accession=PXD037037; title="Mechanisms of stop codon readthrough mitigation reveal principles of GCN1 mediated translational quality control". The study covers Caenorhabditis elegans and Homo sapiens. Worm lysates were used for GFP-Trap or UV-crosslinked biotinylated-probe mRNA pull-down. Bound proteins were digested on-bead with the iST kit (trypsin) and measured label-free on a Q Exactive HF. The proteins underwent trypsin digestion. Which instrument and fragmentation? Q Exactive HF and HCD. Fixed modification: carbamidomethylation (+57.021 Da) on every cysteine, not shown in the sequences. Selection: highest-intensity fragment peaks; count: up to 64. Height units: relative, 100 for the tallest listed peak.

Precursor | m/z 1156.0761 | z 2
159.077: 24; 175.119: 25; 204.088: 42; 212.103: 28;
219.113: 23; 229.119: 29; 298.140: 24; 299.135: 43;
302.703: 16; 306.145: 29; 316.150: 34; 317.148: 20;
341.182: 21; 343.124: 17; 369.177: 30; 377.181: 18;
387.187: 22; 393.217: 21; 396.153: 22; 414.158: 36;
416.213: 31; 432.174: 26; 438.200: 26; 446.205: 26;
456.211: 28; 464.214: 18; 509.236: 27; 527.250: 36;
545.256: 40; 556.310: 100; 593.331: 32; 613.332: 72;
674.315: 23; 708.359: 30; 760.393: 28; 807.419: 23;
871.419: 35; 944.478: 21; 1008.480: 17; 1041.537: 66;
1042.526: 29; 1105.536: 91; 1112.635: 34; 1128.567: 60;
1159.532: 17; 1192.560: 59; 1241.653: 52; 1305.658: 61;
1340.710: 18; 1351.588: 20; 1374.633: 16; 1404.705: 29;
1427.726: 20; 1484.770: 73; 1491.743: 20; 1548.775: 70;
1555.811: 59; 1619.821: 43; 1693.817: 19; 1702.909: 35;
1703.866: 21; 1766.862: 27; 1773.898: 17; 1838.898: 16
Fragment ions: [(1105.536, "y9"), (1484.770, "y14-CH4SO"), (1548.775, "y14"), (1041.537, "y9-CH4SO"), (1305.658, "y11"), (1128.567, "y10-CH4SO"), (1192.560, "y10"), (1555.811, "y15-CH4SO"), (1241.653, "y11-CH4SO"), (1619.821, "y15"), (545.256, "b6"), (527.250, "b6-H2O"), (871.419, "y7"), (316.150, "b3"), (593.331, "y5"), (708.359, "y6"), (369.177, "b4-H2O"), (306.145, "int. SAF"), (1404.705, "y12"), (229.119, "b2"), (456.211, "b5-H2O"), (1766.862, "y16"), (298.140, "b3-H2O"), (807.419, "y7-CH4SO"), (674.315, "b7-H2O"), (387.187, "b4"), (393.217, "y3"), (944.478, "y8-CH4SO"), (1491.743, "y13"), (317.148, "int. SASA"), (377.181, "int. ASAF"), (1008.480, "y8")]
Candidate: LDSASAFAGSVISPHYDSLM[Oxidation]VK
Confidence in the match: 99%
Mods: oxidation on M20
Monoisotopic mass: 2310.1202 Da
Precursor mass error: +7.5 ppm
Matched intensity: 57%
Bond coverage: 16 of 21
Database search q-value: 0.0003
Protein: Pyruvate carboxylase 1 (pyc-1, O17732)
Location: 402-423
Taxon: Caenorhabditis elegans
Residues the ladder does not order: L1-D2, S5-A6, S18-L19, M20-K22